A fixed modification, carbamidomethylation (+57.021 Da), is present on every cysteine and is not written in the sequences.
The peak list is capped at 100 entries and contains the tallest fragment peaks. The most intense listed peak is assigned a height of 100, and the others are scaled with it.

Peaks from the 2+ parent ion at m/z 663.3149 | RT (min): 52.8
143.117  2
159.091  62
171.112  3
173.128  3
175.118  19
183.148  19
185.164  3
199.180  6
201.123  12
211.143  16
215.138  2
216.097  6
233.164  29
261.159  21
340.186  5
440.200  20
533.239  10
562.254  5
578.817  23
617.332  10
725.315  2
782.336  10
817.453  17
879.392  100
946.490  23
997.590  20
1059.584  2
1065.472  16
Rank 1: FIWPGYGENSR
Est. probability: 99%
Also possible: none
Mods: none; Chemical formula: C62H84N16O17; Theoretical neutral mass: 1324.6200 Da; Mass error: -3.6 ppm; Share of listed intensity explained: 63%; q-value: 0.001
Assignments:
| m/z | ion |
|---|---|
| 159.091 | immonium W |
| 175.118 | y1 |
| 233.164 | a2 |
| 261.159 | b2 |
| 440.200 | y8(2+) |
| 533.239 | y9(2+) |
| 562.254 | y5 |
| 725.315 | y6 |
| 782.336 | y7 |
| 879.392 | y8 |
| 1065.472 | y9 |

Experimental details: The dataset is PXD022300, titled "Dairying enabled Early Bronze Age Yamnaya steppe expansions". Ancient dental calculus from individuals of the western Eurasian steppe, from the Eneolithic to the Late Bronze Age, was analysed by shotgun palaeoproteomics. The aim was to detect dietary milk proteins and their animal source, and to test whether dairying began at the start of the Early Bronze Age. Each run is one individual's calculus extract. Sample conditions: organism: Homo sapiens; material: dental calculus (ancient). Protease used: trypsin. Spectra from Q Exactive HF.